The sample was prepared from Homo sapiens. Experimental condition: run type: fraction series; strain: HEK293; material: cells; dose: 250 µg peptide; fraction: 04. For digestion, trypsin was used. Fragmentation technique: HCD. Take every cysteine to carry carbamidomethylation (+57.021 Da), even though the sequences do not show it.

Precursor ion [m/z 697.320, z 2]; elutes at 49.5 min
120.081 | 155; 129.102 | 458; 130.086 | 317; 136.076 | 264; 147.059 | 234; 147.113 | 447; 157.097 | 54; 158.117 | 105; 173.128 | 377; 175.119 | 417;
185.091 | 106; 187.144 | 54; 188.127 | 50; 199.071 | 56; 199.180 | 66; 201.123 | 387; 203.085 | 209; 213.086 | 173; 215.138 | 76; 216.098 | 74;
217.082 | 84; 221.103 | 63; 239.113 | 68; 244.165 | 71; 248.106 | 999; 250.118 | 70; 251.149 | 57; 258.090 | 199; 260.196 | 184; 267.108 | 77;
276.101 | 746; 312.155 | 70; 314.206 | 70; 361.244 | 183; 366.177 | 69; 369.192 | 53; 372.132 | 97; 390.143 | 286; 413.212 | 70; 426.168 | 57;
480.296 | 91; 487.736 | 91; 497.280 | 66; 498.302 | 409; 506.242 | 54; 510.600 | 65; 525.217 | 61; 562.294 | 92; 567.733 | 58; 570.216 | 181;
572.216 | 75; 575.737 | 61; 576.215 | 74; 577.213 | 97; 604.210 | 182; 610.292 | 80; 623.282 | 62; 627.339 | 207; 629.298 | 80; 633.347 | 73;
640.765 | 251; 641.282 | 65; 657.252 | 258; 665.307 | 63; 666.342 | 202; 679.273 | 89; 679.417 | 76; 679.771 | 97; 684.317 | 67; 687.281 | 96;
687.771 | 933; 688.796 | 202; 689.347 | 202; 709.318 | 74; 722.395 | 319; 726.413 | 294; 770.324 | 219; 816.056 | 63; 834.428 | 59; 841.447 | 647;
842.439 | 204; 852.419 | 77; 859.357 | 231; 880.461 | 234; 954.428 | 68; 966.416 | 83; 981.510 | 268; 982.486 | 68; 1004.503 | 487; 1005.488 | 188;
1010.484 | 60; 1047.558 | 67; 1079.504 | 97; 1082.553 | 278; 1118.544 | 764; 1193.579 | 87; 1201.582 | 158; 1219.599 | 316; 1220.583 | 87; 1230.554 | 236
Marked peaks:
- a2, 248.106
- y9, 1118.544
- b2, 276.101
- y7, 841.447
- y8, 1004.503
- y1-H2O, 129.102
- y1, 147.113
- y4, 498.302
- y1-NH3, 130.086
- y10, 1219.599
- y6, 726.413
- b3, 390.143
- imm(Y), 136.076
- a1, 147.059
- y5, 627.339
- b2-H2O, 258.090
- y2, 260.196
- y3, 361.244
- y10-H2O, 1201.582
- b3-H2O, 372.132
- y4-H2O, 480.296
- int(EH), 267.108
- int(TI), 215.138
- int(TN), 216.098
- int(VEH), 366.177
- int(HT), 239.113
- int(HT-H2O), 221.103
- b9^2+, 567.733
- int(TI-CO), 187.144
Proposed sequence: [Carbamyl]-MTNYDVEHTIK (confidence 99%)
Modified residues: carbamylation on the N-terminus
Intensity explained: 46%
Protein: Annexin A6 (ANXA6, P08133)
Protein's organism: Homo sapiens
Neutral mass: 1392.625 Da
Residues the ladder does not order: none